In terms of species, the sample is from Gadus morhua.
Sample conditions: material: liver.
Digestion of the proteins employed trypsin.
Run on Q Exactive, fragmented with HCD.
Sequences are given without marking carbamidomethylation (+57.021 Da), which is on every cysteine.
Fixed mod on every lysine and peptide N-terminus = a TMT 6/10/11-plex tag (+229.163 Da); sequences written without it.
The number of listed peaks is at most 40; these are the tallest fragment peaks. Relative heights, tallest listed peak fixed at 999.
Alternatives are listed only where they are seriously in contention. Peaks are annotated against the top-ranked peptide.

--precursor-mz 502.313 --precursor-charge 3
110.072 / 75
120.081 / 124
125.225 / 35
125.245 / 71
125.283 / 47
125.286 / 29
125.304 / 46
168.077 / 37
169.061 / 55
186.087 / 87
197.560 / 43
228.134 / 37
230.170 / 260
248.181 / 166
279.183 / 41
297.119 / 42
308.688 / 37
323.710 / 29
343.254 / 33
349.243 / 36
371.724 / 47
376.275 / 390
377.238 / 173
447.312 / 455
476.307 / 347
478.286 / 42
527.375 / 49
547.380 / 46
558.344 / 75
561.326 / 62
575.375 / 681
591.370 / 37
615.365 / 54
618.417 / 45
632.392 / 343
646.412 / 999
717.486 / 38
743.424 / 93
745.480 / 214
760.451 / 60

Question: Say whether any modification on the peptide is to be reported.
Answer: No, there is none to report.

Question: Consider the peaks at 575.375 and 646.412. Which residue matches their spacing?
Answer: gap=71.037; residue=alanine (A); residue mass=71.037

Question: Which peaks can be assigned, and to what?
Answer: [(376.275, "y_1"), (447.312, "y_2"), (632.392, "y_4"), (760.451, "y_5"), (377.238, "b_1"), (476.307, "b_2"), (575.375, "b_3"), (646.412, "b_4"), (745.480, "b_5"), (558.344, "y_3-17"), (615.365, "y_4-17"), (743.424, "y_5-17"), (349.243, "a_1"), (547.380, "a_3"), (618.417, "a_4"), (717.486, "a_5"), (186.087, "int QG"), (228.134, "int VQ"), (120.081, "imm(F)"), (230.170, "tag ion")]

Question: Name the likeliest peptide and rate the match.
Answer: FVVAVQGQAK
Conf.: 99%
Runners-up: none found

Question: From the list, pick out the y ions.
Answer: y1, y2, y4 and y5.

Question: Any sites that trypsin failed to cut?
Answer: None were missed.

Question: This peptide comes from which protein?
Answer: Glutathione S-transferase kappa (gstk1, A0A8C4ZDY6), residues 101 to 110.